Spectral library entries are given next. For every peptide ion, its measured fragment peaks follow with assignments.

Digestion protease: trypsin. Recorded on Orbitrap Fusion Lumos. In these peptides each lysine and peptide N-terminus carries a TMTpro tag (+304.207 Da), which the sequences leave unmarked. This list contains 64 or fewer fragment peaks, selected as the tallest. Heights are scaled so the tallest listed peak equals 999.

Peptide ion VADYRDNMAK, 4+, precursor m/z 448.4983
167.055 152
225.099 86
226.155 71
226.824 999
232.177 84
289.683 79
305.214 180 cleaved tag
359.029 86
360.029 112
361.026 295
362.026 529
363.025 154
388.286 86
402.996 60
404.283 104 b1
425.743 70
451.319 867 y1
452.285 93
477.300 123
512.774 136 b6 2+
522.356 196 y2
548.328 128
549.241 136 int. YRDN
564.332 110
565.334 195
569.792 411 b7 2+
590.346 166 b3
621.315 150
649.363 72
663.330 82
681.343 69
745.285 81
779.766 62
808.438 66
979.458 81
1361.764 70
1468.137 81
1534.417 77
Probability: 0.99